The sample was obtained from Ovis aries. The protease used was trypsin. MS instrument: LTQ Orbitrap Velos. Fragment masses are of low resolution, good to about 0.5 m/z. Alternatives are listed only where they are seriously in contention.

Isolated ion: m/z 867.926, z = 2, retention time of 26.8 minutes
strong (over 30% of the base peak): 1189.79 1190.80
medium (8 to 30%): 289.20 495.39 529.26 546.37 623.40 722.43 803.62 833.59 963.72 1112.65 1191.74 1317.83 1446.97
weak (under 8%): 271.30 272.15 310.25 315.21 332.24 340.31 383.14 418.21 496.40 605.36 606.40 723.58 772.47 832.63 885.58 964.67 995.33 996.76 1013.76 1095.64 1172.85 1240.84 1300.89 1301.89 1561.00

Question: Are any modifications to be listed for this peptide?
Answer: Yes, namely carbamidomethylation on C1.

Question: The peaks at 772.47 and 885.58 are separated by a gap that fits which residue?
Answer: For a gap of 113.11, the match is leucine or isoleucine (L/I), with residue mass 113.08.

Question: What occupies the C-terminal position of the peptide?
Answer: Residue: lysine (K).

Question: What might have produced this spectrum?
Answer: C(cam)KEQPELQVQYQGK (near certain, 99%)

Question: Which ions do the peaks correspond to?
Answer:
1189.79 → y10
1190.80 → y10 M+1
833.59 → y7-NH3
495.39 → y4
963.72 → y8
1446.97 → y12
722.43 → y6
529.26 → b4-NH3
546.37 → b4
1317.83 → y11
289.20 → b2
623.40 → y5
1112.65 → b9
272.15 → b2-NH3
606.40 → y5-NH3
1013.76 → b8
1172.85 → y10-NH3
418.21 → b3
315.21 → y3-NH3
496.40 → y4 M+1
885.58 → b7
271.30 → b2-H2O
1300.89 → y11-NH3
723.58 → y6 M+1
832.63 → y7-H2O
1095.64 → b9-NH3
772.47 → b6
1301.89 → y11-NH3 M+1
964.67 → y8 M+1
1240.84 → b10
605.36 → y5-H2O
332.24 → y3

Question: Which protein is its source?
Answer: Follistatin (Fst, H9CJU2), residues 150 to 163 (other genes whose proteins hold it: 2).

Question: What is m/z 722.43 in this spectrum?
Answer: At m/z 722.43: y6, corresponding to the last 6 residues (VQYQGK), charge 1+.

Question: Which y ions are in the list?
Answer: y3, y4, y5, y6, y8, y10, y11 and y12.

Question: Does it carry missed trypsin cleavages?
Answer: 1, namely after K2.